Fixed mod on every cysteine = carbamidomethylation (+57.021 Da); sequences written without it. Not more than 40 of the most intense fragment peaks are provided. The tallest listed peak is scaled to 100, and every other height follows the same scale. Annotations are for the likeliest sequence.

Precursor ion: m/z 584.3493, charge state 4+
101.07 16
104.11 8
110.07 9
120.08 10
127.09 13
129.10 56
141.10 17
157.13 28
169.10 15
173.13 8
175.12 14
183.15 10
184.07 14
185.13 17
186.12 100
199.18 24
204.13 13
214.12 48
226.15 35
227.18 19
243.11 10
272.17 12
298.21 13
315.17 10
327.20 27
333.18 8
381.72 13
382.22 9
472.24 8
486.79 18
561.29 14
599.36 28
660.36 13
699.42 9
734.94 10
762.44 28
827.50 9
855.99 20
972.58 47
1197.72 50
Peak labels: {"immonium Q": 101.07, "immonium H": 110.07, "internal LA-CO": 157.13, "y1+": 175.12, "internal LA": 185.13, "a2+": 186.12, "internal LL-CO": 199.18, "b2+": 214.12, "internal PK": 226.15, "internal LL": 227.18, "internal GGQ": 243.11, "y2+": 272.17, "internal LLA": 298.21, "b3+": 327.20, "y6++": 381.72, "y8++": 486.79, "y10++": 599.36, "y12++": 699.42, "y13++": 734.94, "y6+": 762.44, "y16++": 855.99, "y8+": 972.58, "y10+": 1197.72}
ID: NVLLALGGQASIPKPLPQKHPR
Confidence: fairly confident
Modified residues: none
Molecular formula: C106H180N32O27
Calculated monoisotopic mass: 2333.3696 Da
Explained intensity: 72%
Cleavages seen: 10 of 21
Species: Neurospora crassa
Neutral mass: 2333.368 Da
Order taken from the database: N1-V2, L4-L6, G7-Q9, S11-I12, P13-K14, P15-L16, P17-H20

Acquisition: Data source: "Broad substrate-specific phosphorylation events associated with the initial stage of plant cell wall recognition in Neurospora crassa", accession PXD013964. Sample source (organism): Neurospora crassa. Conditions of this sample: strain: FGSC 2489; genotype: wild type; medium: Vogel's salts, pre-grown on 2% sucrose; treatment: D-galacturonic acid + L-rhamnose; dose: 1 mM each; time: 2 minute. Proteolytic enzyme: trypsin. The mass spectrometer used for acquisition was Q Exactive.